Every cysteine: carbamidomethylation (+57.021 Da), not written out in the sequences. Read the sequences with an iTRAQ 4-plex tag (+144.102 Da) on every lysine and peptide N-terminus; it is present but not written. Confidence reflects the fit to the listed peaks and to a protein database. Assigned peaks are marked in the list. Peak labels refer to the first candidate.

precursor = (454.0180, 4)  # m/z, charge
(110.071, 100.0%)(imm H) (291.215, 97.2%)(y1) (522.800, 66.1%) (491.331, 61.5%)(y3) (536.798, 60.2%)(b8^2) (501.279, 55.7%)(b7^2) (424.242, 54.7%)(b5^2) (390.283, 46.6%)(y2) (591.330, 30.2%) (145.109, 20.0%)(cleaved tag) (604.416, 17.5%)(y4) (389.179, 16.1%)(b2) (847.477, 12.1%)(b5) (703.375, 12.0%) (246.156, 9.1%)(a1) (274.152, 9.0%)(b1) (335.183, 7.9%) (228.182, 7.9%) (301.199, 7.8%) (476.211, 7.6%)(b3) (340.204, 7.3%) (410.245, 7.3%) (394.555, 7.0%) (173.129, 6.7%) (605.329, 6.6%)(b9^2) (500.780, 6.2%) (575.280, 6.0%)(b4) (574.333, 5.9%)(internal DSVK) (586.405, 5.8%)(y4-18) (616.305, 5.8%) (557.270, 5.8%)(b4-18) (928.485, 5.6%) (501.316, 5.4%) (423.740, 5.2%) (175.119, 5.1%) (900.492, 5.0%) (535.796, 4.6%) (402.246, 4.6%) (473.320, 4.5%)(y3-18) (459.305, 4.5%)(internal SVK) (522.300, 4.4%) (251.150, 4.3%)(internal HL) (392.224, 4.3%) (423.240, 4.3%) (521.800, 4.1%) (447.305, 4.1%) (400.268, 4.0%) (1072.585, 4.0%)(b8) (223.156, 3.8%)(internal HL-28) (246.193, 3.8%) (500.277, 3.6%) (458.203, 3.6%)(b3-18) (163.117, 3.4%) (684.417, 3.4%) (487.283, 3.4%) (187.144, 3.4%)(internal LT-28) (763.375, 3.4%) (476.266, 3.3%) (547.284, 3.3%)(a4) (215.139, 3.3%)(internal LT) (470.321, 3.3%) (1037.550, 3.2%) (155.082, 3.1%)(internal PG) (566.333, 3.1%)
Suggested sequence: EDSVKPGAHLTVK
Probability: 0.99
Molecular formula: C72[13C]9H137N20[15N]3O23; Monoisotopic mass: 1812.0471 Da; Bond coverage: 11 of 12; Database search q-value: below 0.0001; Order not fixed by the main ion series: P6-G7

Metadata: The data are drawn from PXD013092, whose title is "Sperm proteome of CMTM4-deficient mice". Organism(s): Mus musculus. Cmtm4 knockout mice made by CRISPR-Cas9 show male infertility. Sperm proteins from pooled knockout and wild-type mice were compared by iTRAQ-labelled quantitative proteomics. Conditions of this sample: material: sperm; itraq mix: Cmtm4 knockout and wild type. Proteins were digested with trypsin. Instrument of acquisition: Q Exactive.